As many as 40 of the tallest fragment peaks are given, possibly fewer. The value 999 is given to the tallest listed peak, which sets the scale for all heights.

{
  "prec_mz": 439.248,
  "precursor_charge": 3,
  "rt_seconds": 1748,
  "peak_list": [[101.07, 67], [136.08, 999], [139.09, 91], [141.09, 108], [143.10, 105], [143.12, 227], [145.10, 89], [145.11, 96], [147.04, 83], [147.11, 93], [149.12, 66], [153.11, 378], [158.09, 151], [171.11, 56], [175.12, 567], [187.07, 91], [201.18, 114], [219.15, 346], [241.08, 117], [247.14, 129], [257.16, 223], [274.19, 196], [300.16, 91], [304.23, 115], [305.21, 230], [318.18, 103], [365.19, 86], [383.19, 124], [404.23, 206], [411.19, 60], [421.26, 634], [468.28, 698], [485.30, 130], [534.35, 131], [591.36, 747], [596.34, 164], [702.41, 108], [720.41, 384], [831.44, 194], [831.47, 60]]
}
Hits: {"[iTRAQ8plex]-YQEGIFVR": "99%"}
Modified residues: an iTRAQ 8-plex tag on the N-terminus | Elemental formula: C54[13C]7H94N15[15N]O16 | Theoretical neutral mass: 1314.7239 Da | Matched intensity: 74% | Cleavages seen: 7 of 7 | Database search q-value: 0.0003 | From protein: Titin (TTN, A0ABI8A553) | Position in protein: 32285-32292 | Protein's organism: Felis catus | Observed mass: 1314.722 Da
Fragment matches: imm(Y) (136.08) | y5 (591.36) | b1 (468.28) | y3 (421.26) | y1 (175.12) | y6 (720.41) | internal-FV-CO (219.15) | internal-GI-CO (143.12) | y2-NH3 (257.16) | y3-NH3 (404.23) | y2 (274.19) | y7-NH3 (831.44) | b2 (596.34) | y1-NH3 (158.09) | y4 (534.35) | internal-FV (247.14) | internal-GIF (318.18) | internal-EGI (300.16) | internal-EG (187.07) | imm(Q) (101.07) | internal-GI (171.11)

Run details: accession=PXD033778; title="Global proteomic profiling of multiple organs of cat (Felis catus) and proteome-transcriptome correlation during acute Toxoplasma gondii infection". This sample is of Felis catus origin. Recorded for this sample: time: 7 days post-infection. Proteins were digested with trypsin. Instrument for these spectra: TripleTOF 5600.